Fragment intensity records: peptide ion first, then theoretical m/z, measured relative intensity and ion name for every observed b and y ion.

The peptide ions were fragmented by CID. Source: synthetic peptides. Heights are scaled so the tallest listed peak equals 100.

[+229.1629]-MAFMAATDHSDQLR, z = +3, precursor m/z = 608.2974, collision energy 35
- 175.119 <1> y1
- 266.148 <1> y4^2
- 288.203 <4> y2
- 361.211 <2> b1
- 378.193 <18> y6^2
- 416.262 <16> y3
- 432.248 <4> b2
- 435.707 <4> y7^2
- 486.231 <10> y8^2
- 521.749 <10> y9^2
- 531.289 <12> y4
- 557.268 <17> y10^2
- 579.316 <16> b3
- 603.286 <3> b9^2
- 618.321 <22> y5
- 622.788 <1> y11^2
- 646.802 <6> b10^2
- 696.322 <4> y12^2
- 704.315 <100> b11^2
- 710.357 <18> b4
- 731.841 <1> y13^2
- 755.379 <16> y6
- 768.345 <10> b12^2
- 781.394 <15> b5
- 824.887 <7> b13^2
- 852.431 <11> b6
- 870.406 <10> y7
- 953.479 <4> b7
- 971.454 <6> y8
- 1042.491 <2> y9
- 1068.506 <11> b8

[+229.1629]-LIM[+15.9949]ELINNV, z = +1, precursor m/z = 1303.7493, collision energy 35
- 456.338 <12> b2
- 603.374 <7> b3
- 732.416 <33> b4
- 845.500 <64> b5
- 848.418 <2> y7
- 958.584 <100> b6
- 961.502 <2> y8
- 1072.627 <56> b7
- 1186.670 <60> b8

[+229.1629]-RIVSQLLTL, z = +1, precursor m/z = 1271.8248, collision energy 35
- 386.271 <14> b1
- 499.355 <7> b2
- 598.424 <14> b3
- 685.456 <35> b4
- 813.514 <40> b5
- 926.598 <37> b6
- 1039.682 <58> b7
- 1140.730 <100> b8

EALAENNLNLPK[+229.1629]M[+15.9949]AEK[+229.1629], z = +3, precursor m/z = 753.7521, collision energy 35
- 314.171 <2> b3
- 376.276 <10> y1
- 385.208 <2> b4
- 505.318 <8> y2
- 514.251 <3> b5
- 540.828 <3> y5^2
- 576.355 <7> y3
- 589.354 <100> y6^2
- 628.294 <3> b6
- 645.896 <20> y7^2
- 702.918 <52> y8^2
- 723.391 <17> y4
- 742.337 <17> b7
- 759.460 <6> y9^2
- 768.933 <3> b12^2
- 816.481 <15> y10^2
- 842.451 <5> b13^2
- 855.421 <5> b8
- 873.503 <26> y11^2
- 877.969 <4> b14^2
- 938.024 <11> y12^2
- 942.490 <6> b15^2
- 969.464 <2> b9
- 973.543 <14> y13^2
- 1030.085 <3> y14^2
- 1065.603 <15> y15^2
- 1082.548 <14> b10
- 1177.702 <1> y6

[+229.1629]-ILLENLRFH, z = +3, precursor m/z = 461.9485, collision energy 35
- 156.077 <13> y1
- 230.127 <8> y3^2
- 286.669 <27> y4^2
- 303.145 <9> y2
- 343.254 <40> b1
- 408.212 <14> y6^2
- 521.296 <1> y8^2
- 541.350 <71> b7^2
- 569.422 <45> b3
- 572.330 <18> y4
- 614.884 <100> b8^2
- 686.373 <31> y5
- 698.465 <27> b4
- 812.508 <14> b5
- 815.416 <10> y6

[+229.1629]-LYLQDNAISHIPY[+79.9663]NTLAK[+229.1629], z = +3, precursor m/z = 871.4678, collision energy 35
- 343.254 <2> b1
- 376.276 <7> y1
- 447.313 <7> y2
- 506.318 <2> b2
- 558.289 <13> y7^2
- 560.397 <4> y3
- 614.831 <3> y8^2
- 619.402 <3> b3
- 661.445 <4> y4
- 683.360 <2> y9^2
- 692.875 <50> b10^2
- 726.876 <4> y10^2
- 747.460 <3> b4
- 749.417 <69> b11^2
- 775.488 <3> y5
- 783.418 <3> y11^2
- 818.937 <2> y12^2
- 862.487 <9> b5
- 919.458 <1> b13^2
- 976.530 <4> b6
- 1018.517 <9> y6
- 1047.567 <9> b7
- 1083.545 <1> b16^2
- 1115.570 <100> y7
- 1119.064 <4> b17^2
- 1135.575 <1> y17^2
- 1160.651 <18> b8
- 1228.654 <11> y8
- 1247.683 <14> b9
- 1384.742 <3> b10
- 1497.826 <5> b11

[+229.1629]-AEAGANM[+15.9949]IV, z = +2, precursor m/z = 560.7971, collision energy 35
- 231.170 <20> y2
- 430.250 <13> b2
- 492.249 <13> y4
- 501.287 <40> b3
- 629.346 <13> b5
- 691.344 <7> y7
- 743.389 <13> b6
- 890.424 <100> b7

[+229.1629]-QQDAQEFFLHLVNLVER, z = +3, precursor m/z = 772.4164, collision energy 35
- 258.661 <3> y4^2
- 304.162 <3> y2
- 358.229 <6> b1
- 403.230 <6> y3
- 486.287 <5> b2
- 490.288 <41> y8^2
- 516.314 <9> y4
- 546.830 <11> y9^2
- 601.314 <39> b3
- 620.364 <10> y10^2
- 630.357 <41> y5
- 672.351 <18> b4
- 693.898 <31> y11^2
- 729.425 <100> y6
- 737.370 <56> b10^2
- 758.420 <7> y12^2
- 793.912 <58> b11^2
- 800.410 <16> b5
- 822.449 <2> y13^2
- 842.509 <92> y7
- 843.446 <67> b12^2
- 857.967 <34> y14^2
- 900.468 <19> b13^2
- 915.481 <3> y15^2
- 929.453 <61> b6
- 957.010 <12> b14^2
- 979.568 <92> y8
- 1006.544 <15> b15^2
- 1071.065 <13> b16^2
- 1076.521 <33> b7
- 1092.652 <25> y9
- 1223.589 <29> b8
- 1239.721 <11> y10
- 1336.673 <51> b9
- 1386.789 <3> y11
- 1515.832 <2> y12

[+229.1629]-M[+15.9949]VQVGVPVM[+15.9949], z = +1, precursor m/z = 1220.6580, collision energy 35
- 476.274 <2> b2
- 604.333 <6> b3
- 703.401 <12> b4
- 745.391 <1> y7
- 760.422 <16> b5
- 859.491 <100> b6
- 956.544 <1> b7
- 1055.612 <23> b8

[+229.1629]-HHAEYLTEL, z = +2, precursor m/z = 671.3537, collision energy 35
- 261.145 <1> y2
- 352.688 <10> b4^2
- 362.192 <6> y3
- 367.229 <4> b1
- 434.219 <49> b5^2
- 475.276 <2> y4
- 490.761 <41> b6^2
- 504.288 <7> b2
- 541.285 <28> b7^2
- 575.325 <9> b3
- 605.806 <100> b8^2
- 638.340 <4> y5
- 704.368 <17> b4
- 767.382 <1> y6
- 867.431 <17> b5
- 975.478 <2> y8
- 980.515 <29> b6
- 1081.563 <4> b7

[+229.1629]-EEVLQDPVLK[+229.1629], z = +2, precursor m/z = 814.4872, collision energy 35
- 359.213 <4> b1
- 376.276 <10> y1
- 488.255 <13> b2
- 489.360 <11> y2
- 587.324 <13> b3
- 588.428 <3> y3
- 685.481 <100> y4
- 700.408 <12> b4
- 828.466 <8> b5
- 928.567 <5> y6
- 943.493 <94> b6
- 1040.546 <1> b7
- 1041.651 <9> y7
- 1139.615 <5> b8
- 1140.719 <6> y8
- 1252.699 <6> b9
- 1269.762 <3> y9